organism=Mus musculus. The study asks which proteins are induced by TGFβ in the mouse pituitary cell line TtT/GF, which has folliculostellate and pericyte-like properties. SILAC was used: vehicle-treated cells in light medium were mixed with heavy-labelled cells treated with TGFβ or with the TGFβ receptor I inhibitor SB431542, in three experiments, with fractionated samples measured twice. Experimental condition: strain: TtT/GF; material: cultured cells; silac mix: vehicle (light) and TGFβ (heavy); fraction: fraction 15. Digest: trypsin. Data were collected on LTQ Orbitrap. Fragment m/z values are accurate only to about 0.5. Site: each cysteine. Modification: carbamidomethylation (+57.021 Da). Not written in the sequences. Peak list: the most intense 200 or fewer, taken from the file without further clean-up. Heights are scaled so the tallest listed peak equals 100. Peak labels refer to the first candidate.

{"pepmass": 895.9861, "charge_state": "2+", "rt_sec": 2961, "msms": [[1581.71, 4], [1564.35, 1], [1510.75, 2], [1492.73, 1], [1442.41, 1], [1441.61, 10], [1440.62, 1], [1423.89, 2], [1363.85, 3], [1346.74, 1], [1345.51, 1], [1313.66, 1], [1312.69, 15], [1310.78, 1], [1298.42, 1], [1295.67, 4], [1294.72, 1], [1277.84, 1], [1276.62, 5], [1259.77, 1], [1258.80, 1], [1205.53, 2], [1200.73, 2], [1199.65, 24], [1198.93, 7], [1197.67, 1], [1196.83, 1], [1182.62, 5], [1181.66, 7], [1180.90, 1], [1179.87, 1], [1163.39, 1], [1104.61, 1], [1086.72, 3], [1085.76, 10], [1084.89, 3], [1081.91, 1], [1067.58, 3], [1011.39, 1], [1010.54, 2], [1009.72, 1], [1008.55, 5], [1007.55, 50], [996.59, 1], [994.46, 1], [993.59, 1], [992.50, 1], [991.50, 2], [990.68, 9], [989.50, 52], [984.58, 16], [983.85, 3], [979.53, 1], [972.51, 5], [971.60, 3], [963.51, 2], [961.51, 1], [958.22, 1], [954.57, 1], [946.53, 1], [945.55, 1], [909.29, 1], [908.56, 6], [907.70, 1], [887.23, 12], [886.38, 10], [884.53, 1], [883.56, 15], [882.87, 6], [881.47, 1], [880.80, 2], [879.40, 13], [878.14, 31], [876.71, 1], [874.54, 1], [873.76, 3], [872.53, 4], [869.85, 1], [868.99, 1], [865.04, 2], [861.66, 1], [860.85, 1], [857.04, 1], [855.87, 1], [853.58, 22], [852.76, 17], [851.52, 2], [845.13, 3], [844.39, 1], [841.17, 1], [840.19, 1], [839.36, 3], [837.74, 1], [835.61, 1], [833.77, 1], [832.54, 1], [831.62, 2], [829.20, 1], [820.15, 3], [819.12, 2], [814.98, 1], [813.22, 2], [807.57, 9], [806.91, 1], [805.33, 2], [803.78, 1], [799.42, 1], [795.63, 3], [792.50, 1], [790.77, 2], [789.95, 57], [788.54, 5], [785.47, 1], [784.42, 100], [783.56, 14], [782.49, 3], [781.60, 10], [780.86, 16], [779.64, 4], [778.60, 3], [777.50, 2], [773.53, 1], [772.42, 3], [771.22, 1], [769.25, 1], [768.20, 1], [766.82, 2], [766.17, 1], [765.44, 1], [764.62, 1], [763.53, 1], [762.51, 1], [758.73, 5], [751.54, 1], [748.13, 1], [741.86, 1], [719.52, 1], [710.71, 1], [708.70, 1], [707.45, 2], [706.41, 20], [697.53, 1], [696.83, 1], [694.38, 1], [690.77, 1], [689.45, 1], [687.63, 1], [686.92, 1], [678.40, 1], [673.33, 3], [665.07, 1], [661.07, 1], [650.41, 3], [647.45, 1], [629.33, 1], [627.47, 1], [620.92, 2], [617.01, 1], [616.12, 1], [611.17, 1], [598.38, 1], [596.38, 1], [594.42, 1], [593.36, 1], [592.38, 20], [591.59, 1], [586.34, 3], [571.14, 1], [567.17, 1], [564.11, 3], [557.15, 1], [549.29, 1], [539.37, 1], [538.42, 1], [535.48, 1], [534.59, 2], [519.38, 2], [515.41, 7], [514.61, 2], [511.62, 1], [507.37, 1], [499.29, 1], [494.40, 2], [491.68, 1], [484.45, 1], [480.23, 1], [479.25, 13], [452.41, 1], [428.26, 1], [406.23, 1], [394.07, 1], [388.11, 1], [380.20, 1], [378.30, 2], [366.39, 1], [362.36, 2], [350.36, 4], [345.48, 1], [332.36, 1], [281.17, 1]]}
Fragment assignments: y5 (515.41); y6 (586.34); y8 (784.42); y9 (883.56); y10 (984.58); y11 (1085.76); y12 (1199.65); y13 (1312.69); y14 (1441.61); y15++ (789.95); b3 (350.36); b4 (479.25); b5 (592.38); b6 (706.41); b7 (807.57); b8 (908.56); b9 (1007.55); b11 (1205.53); b12 (1276.62); b13 (1363.85); b15 (1581.71); y11-H2O (1067.58); y12-H2O (1181.66); y13-NH3 (1295.67); y14-H2O (1423.89); y15-H2O++ (780.86); b9-H2O (989.50); p-H2O++ (887.23); b4 isotope (480.23); b5 isotope (593.36); b6 isotope (707.45); y8 isotope (785.47); y9 isotope (884.53); b9-H2O isotope (990.68); b9 isotope (1008.55); y12 isotope (1200.73); y13 isotope (1313.66)
Putative IDs: {"IVHELNTTVPTASFAGK[+6.0201]": "99%"}
PTMs: a heavy SILAC label on K17; Molecular formula: C74[13C]6H129N21O25; Monoisotopic mass: 1789.9670 Da; Error: -5.2 ppm; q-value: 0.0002; Protein match: Protein MIX23 (Mix23, Q8R3Q6); Residues the ladder does not order: I1-V2, P10-T11, F14-A15, G16-K17